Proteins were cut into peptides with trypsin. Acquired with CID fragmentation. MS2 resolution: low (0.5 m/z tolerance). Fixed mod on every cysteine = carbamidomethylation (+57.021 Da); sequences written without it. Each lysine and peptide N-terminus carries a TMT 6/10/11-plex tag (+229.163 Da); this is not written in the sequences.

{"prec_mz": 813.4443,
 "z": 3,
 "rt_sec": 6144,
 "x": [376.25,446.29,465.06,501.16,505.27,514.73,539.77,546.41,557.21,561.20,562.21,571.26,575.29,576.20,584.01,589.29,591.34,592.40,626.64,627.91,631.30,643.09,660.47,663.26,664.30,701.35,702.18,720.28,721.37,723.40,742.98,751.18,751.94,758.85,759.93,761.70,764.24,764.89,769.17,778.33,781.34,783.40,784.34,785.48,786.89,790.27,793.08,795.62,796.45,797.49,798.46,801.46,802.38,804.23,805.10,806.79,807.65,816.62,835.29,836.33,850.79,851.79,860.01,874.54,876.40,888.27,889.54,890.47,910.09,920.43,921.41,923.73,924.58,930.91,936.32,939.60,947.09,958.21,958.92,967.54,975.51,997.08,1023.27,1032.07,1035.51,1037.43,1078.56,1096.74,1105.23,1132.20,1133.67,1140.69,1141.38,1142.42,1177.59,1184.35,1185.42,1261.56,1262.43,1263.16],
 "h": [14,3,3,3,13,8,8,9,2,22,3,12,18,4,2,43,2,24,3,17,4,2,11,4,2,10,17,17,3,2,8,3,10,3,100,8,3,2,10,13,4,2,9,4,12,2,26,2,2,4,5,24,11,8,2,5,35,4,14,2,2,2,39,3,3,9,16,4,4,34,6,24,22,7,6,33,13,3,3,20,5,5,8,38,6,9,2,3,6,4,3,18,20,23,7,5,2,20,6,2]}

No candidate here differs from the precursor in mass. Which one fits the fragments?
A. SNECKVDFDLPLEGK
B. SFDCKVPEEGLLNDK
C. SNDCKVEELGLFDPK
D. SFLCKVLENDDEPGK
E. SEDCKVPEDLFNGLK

Candidate E: SEDCKVPEDLFNGLK. Matched b and y ions by option: 10 for A, 7 for B, 5 for C, 6 for D and 25 for E.

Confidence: firm, 99%
Identified fragments:
y1: 376.25
b2: 446.29
b5^2: 539.77
y3: 546.41
b3: 561.20
b3 isotope: 562.21
b6^2: 589.29
y9^2: 631.30
y4: 660.47
b8^2 or y14-H2O^3: 702.18
b9^2: 759.93
y11^2: 860.01
y6: 920.43
y6 isotope: 921.41
y12^2: 939.60
b12^2: 947.09
b13^2: 975.51
y13^2: 997.08
b14^2: 1032.07
y7: 1035.51
b5: 1078.56
b6: 1177.59
y9: 1261.56
y9 isotope: 1262.43